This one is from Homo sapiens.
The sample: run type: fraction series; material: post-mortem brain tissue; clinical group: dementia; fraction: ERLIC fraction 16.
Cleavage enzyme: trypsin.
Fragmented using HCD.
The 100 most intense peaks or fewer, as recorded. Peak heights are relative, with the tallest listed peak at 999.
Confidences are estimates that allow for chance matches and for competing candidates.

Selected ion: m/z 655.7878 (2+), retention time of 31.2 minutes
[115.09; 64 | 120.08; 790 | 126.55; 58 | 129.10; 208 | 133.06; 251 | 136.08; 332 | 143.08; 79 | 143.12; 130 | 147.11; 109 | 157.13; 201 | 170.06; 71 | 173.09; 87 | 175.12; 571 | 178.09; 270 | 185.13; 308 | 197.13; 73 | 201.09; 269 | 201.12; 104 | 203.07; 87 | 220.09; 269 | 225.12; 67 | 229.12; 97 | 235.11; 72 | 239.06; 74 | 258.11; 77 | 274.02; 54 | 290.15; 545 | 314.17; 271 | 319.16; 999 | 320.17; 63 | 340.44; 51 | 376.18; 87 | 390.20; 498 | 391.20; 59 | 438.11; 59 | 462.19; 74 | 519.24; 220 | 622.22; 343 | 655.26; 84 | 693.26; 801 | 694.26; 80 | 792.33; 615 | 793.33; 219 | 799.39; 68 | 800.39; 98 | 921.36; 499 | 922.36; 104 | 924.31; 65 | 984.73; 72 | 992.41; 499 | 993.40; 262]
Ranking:
1) (+42.01)-YLAEVAC(+57.02)GDDR 99%
PTMs: acetylation on the N-terminus and carbamidomethylation on C7
Molecular formula: C54H83N15O21S
Calculated monoisotopic mass: 1309.5609 Da
Mass error: +0.1 ppm
Share of listed intensity explained: 69%
Backbone bonds with an ion: 8 of 10
Source protein: 14-3-3 protein theta (YWHAQ, P27348)
Residues: 128-138
Observed mass: 1309.561 Da
Residues whose order the peaks leave open: Y1-L2, G8-D9
Peaks accounted for: 136.08 -> immonium Y | 157.13 -> int(LA-CO) | 173.09 -> int(AE-CO) | 175.12 -> y1 | 178.09 -> a1 | 185.13 -> int(LA) | 201.09 -> int(AE) | 201.12 -> int(EV-CO) | 229.12 -> int(EV) | 290.15 -> y2 | 314.17 -> int(LAE) | 319.16 -> b2 | 320.17 -> b2 M+1 | 390.20 -> b3 | 391.20 -> b3 M+1 | 462.19 -> y4 | 519.24 -> b4 | 622.22 -> y5 | 693.26 -> y6 | 694.26 -> y6 M+1 | 792.33 -> y7 | 921.36 -> y8 | 922.36 -> y8 M+1 | 992.41 -> y9